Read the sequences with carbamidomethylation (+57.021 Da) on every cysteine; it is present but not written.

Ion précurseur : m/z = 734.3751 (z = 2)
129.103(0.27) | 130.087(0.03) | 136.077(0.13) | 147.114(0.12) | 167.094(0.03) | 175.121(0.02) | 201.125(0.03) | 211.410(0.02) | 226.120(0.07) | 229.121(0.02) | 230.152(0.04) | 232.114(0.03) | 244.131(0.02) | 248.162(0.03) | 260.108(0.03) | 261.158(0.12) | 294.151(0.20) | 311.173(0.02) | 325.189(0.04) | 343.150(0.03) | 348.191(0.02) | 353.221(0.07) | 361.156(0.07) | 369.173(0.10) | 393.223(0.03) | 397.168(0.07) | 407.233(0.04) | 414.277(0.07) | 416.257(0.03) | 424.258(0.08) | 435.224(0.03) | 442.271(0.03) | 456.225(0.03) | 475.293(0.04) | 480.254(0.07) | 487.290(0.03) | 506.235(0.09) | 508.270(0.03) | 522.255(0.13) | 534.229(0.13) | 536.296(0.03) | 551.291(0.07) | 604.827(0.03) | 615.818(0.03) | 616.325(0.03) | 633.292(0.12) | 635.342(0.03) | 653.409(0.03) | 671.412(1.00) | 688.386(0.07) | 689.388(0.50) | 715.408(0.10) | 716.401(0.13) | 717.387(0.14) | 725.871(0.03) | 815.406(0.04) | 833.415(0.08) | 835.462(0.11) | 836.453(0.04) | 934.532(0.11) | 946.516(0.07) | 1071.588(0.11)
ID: AMGHHVTVISSSNK
Confidence: 99%
Calculated mass: 1466.7300 Da
Explained intensity: 40%
Bonds covered: 10 of 13
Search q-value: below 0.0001
Precursor neutral mass: 1466.736 Da
Order not fixed by the main ion series: A1-G3, T7-V8
Fragment ions: 129.10 -> y1-H2O+, 130.09 -> y1-NH3+, 147.11 -> y1+, 232.11 -> a3+, 244.13 -> y2-NH3+, 260.11 -> b3+, 261.16 -> y2+, 348.19 -> y3+, 369.17 -> a4+, 397.17 -> b4+, 435.22 -> y4+, 506.24 -> a5+, 508.27 -> b10-H2O++, 522.26 -> y5+, 534.23 -> b5+, 536.30 -> y10++, 604.83 -> y11++, 633.29 -> b6+, 635.34 -> y6+, 716.40 -> y7-H2O+, 717.39 -> y7-NH3+, 725.87 -> prec-NH3++, 815.41 -> b8-H2O+, 833.42 -> b8+, 835.46 -> y8+, 934.53 -> y9+, 1071.59 -> y10+

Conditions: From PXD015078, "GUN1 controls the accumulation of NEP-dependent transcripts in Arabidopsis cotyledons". The sample was obtained from Arabidopsis thaliana. Conditions of this sample: strain: Col-0; genotype: wild type; material: seedlings (cotyledons); treatment: lincomycin; time: 6 days after sowing; extract: soluble protein fraction. Protease for the digest: trypsin. The experiment used Q Exactive as its mass spectrometer.